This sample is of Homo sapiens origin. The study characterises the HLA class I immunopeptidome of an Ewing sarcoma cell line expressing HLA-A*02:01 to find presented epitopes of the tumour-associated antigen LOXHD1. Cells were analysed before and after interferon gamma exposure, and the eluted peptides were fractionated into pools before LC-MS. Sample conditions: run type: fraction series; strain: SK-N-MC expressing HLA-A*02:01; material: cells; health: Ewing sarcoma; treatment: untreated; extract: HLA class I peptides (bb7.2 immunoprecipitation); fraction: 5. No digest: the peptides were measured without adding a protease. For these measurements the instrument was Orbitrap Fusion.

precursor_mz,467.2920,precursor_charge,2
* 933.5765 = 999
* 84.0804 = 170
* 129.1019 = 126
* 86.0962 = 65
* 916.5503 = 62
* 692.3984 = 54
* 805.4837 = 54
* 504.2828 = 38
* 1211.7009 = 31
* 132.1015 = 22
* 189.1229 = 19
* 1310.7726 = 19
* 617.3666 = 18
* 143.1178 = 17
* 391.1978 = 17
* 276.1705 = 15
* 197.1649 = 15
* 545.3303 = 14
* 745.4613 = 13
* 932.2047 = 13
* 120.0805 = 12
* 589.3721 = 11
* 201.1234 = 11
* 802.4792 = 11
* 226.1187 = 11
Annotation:
  132.1015 y1
  189.1229 y2
  545.3303 y5
  692.3984 y6
  805.4837 y7
  745.4613 b6
  802.4792 b7
  933.5765 precursor
  84.0804 imm(K-NH3)
  86.0962 imm(L/I)
  120.0805 imm(F)
Best candidate: KLFKDLGL
Reliability: 45%
Lower-ranked matches: KLFKDIGL [45%]
Precursor neutral mass: 932.569 Da